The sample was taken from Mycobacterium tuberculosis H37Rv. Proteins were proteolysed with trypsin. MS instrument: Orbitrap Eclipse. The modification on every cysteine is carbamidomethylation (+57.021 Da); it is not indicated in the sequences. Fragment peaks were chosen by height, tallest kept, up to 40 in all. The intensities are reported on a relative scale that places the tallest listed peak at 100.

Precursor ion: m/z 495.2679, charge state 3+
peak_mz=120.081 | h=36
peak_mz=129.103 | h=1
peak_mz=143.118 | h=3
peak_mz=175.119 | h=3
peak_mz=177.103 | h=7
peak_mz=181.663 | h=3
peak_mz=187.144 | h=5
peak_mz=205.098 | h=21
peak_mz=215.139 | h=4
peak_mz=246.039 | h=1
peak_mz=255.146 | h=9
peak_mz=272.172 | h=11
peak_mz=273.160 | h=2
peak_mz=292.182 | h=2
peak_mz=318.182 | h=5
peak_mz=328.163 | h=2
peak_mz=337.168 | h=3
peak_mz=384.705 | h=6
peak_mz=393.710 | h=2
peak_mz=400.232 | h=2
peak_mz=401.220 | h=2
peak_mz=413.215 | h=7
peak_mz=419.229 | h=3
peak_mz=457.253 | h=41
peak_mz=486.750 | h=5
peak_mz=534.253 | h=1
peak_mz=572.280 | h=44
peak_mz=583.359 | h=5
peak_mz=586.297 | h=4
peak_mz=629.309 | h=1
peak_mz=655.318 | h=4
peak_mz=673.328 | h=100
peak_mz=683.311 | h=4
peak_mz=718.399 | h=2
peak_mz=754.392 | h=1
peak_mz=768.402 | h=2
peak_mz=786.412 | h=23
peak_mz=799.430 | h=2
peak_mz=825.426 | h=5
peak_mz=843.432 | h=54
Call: RATEAGVSEPTLPR
Confidence in the match: fairly confident, 90%
Could also be: -
Formula: C62H106N20O22
Theoretical neutral mass: 1482.7791 Da
Share of listed intensity explained: 9%
Protein match: Conserved protein (Rv2314c, P71898)
Position in protein: 416-429
Measured neutral mass: 1482.782 Da
Fragment annotation:
| m/z | ion |
|---|---|
| 175.12 | y(1) |
| 272.17 | y(2) |
| 583.36 | y(5) |
| 292.18 | y(5)²⁺ |
| 799.43 | y(7) |
| 586.30 | b(6) |
| 255.15 | y(2)-NH3 |
| 754.39 | b(8)-H2O |
Another precursor seems to contribute: FGLTDGQPR (2+, m/z 495.75): b(2) 205.10, b(3) 318.18, y(3) 400.23, b(4) 419.23, y(4) 457.25, b(5) 534.25, y(5) 572.28, y(6) 673.33, y(7) 786.41, y(8) 843.43